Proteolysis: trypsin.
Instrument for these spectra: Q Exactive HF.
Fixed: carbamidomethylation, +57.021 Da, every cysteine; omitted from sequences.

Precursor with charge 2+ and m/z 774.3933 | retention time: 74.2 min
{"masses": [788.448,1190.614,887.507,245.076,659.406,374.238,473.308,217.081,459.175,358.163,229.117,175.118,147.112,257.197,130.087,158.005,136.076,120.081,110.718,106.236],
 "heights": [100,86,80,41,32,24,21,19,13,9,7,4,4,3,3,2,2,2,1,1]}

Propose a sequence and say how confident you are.
DELDSTVESVVGAVK (99%)

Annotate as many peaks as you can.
[(130.087, "y1-NH3+"), (147.112, "y1+"), (217.081, "a2+"), (229.117, "internal-LD"), (245.076, "b2+"), (358.163, "b3+"), (374.238, "y4+"), (473.308, "y5+"), (659.406, "y7+"), (788.448, "y8+"), (887.507, "y9+"), (1190.614, "y12+")]

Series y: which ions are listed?
y1, y4, y5, y7, y8, y9 and y12.

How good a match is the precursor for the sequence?
The mass error is -0.4 ppm, as the calculated m/z is 774.3936.

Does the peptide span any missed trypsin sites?
Zero missed sites.

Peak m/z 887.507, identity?
For m/z 887.507, the assignment is y9+: the last 9 residues (VESVVGAVK), charge 1+.